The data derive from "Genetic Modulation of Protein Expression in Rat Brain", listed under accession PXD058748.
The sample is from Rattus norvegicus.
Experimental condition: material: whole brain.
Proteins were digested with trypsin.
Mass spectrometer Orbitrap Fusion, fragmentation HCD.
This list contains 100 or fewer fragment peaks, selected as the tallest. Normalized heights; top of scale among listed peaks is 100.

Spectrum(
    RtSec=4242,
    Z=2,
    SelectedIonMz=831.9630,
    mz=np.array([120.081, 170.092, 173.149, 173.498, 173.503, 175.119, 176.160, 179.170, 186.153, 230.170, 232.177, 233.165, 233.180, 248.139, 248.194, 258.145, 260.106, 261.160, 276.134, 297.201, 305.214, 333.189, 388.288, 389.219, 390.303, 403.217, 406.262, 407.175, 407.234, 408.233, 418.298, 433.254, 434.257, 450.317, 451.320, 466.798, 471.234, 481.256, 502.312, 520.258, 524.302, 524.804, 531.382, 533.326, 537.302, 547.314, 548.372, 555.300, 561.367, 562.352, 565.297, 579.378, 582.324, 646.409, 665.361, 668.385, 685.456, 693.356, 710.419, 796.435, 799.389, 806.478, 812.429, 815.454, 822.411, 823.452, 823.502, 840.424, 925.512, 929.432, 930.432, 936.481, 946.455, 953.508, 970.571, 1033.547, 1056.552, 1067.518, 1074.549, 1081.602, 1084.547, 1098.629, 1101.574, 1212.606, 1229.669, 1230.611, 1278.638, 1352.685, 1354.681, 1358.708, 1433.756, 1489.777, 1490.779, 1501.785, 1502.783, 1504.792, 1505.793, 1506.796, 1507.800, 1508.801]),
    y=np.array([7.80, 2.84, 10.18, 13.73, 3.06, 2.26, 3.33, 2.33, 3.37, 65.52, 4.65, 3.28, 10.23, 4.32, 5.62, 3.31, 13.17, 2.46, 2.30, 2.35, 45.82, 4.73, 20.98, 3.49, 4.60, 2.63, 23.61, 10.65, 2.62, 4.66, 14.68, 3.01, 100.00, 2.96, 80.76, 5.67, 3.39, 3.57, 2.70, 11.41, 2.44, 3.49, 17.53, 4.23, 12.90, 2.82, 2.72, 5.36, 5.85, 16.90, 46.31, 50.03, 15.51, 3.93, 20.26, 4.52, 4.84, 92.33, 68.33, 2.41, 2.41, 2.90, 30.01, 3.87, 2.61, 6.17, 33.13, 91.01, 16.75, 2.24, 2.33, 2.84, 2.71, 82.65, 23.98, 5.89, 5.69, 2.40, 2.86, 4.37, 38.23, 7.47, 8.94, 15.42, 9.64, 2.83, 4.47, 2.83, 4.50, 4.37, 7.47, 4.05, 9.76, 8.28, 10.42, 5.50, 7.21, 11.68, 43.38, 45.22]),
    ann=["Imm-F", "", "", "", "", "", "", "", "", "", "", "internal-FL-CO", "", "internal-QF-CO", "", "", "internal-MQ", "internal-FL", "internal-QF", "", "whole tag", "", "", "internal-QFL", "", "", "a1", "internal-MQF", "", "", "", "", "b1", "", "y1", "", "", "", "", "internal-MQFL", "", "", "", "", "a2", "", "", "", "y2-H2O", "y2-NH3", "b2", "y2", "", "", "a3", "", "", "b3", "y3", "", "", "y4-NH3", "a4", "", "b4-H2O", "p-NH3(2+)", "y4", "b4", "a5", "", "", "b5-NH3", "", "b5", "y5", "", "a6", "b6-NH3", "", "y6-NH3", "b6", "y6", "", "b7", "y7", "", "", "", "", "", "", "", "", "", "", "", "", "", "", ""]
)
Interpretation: (+304.21)-EMQFLMQK(+304.21) (0.99)
Modifications: a TMTpro tag on the N-terminus and a TMTpro tag on K8
Elemental formula: C62[13C]14H125N13[15N]4O19S2
Monoisotopic mass: 1661.9130 Da
Precursor mass error: -0.9 ppm
Bonds covered: 7 of 7
Observed mass: 1661.911 Da
Order not fixed by the main ion series: none